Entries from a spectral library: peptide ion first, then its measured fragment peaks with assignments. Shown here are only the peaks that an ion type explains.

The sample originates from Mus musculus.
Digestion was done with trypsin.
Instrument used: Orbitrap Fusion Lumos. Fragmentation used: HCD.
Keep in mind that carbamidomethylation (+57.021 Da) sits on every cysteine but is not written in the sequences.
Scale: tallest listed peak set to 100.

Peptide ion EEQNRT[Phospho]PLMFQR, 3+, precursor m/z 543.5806
175.119 35 y1
231.097 11 a2
241.082 20 b2-H2O
450.247 55 y3
572.807 28 y9-H3PO4²⁺
581.286 100 y4
636.835 28 y10-H3PO4²⁺
677.313 11 y10-NH3²⁺
694.370 21 y5
791.422 30 y6
820.305 9 b6-H2O
Probability correct: 99%

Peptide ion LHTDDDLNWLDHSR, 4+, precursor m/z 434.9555
159.092 43 imm W
175.119 30 y1
223.155 15 a2
251.150 100 b2
262.151 24 y2
314.165 11 y5²⁺
352.198 15 b3
398.691 47 y6-NH3²⁺
399.208 81 y3
407.205 20 y6²⁺
455.714 17 y7-NH3²⁺
464.224 13 y7²⁺
467.224 14 b4
514.237 81 y4
582.253 21 b5
627.321 85 y5
679.269 27 b6-H2O
697.278 77 b6
813.398 14 y6
Probability correct: 99%

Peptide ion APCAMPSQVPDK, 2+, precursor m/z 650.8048
129.102 100 y1-H2O
133.042 14 imm C(cam)
141.102 15 a2
147.112 21 y1
262.140 13 y2
313.151 15 int PSQ
329.128 30 b3
359.193 50 y3
400.166 21 b4
412.220 17 int PSQV
531.201 16 b5
615.287 25 y11²⁺
770.405 60 y7
901.445 16 y8
972.480 20 y9
1132.513 16 y10
Probability correct: 99%